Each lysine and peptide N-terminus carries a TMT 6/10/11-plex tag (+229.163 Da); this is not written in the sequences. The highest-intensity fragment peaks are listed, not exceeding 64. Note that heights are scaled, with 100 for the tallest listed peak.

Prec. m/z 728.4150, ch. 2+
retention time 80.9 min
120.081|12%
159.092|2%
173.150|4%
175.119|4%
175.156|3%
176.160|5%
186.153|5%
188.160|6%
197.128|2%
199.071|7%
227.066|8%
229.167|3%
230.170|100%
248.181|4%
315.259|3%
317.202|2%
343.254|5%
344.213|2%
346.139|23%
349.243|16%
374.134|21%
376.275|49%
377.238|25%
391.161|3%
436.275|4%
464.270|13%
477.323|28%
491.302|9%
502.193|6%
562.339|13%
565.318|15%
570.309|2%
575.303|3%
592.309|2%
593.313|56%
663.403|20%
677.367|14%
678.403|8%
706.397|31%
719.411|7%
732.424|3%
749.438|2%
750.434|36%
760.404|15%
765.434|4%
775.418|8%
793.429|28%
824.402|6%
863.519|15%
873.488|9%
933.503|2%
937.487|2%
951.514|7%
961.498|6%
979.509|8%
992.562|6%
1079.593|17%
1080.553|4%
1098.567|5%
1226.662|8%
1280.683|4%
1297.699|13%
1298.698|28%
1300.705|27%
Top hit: FSEISWTK
Certainty: 99%
Mods: only the fixed ones; Theoretical neutral mass: 1454.8175 Da; Error: -1.4 ppm; Cleavages seen: 7 of 7; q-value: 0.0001; Neutral mass: 1454.815 Da
What each peak is:
120.081|12% imm. F
159.092|2% imm. W
173.150|4% none
175.119|4% none
175.156|3% none
176.160|5% none
186.153|5% none
188.160|6% none
197.128|2% none
199.071|7% none
227.066|8% none
229.167|3% none
230.170|100% whole tag
248.181|4% none
315.259|3% none
317.202|2% none
343.254|5% none
344.213|2% none
346.139|23% none
349.243|16% a1
374.134|21% none
376.275|49% y1
377.238|25% b1
391.161|3% none
436.275|4% a2
464.270|13% b2
477.323|28% y2
491.302|9% none
502.193|6% none
562.339|13% none
565.318|15% a3
570.309|2% none
575.303|3% b3-H2O
592.309|2% none
593.313|56% b3
663.403|20% y3
677.367|14% none
678.403|8% a4
706.397|31% b4
719.411|7% prec-H2O++
732.424|3% y4-H2O
749.438|2% none
750.434|36% y4
760.404|15% none
765.434|4% a5
775.418|8% b5-H2O
793.429|28% b5
824.402|6% none
863.519|15% y5
873.488|9% none
933.503|2% none
937.487|2% none
951.514|7% a6
961.498|6% b6-H2O
979.509|8% b6
992.562|6% y6
1079.593|17% y7
1080.553|4% b7
1098.567|5% none
1226.662|8% none
1280.683|4% none
1297.699|13% none
1298.698|28% none
1300.705|27% none

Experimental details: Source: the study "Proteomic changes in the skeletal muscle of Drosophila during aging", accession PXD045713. The sample material stems from Drosophila melanogaster. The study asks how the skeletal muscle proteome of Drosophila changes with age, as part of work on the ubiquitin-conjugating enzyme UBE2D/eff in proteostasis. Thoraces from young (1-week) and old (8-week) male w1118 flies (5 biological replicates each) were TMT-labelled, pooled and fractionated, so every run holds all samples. Experimental condition: run type: fraction series; strain: w1118; material: thorax (skeletal muscle), male; mixed conditions: age 1 week and 8 weeks; fraction: 6. The digest was prepared with trypsin. Note that the data were acquired on Orbitrap Fusion with HCD fragmentation.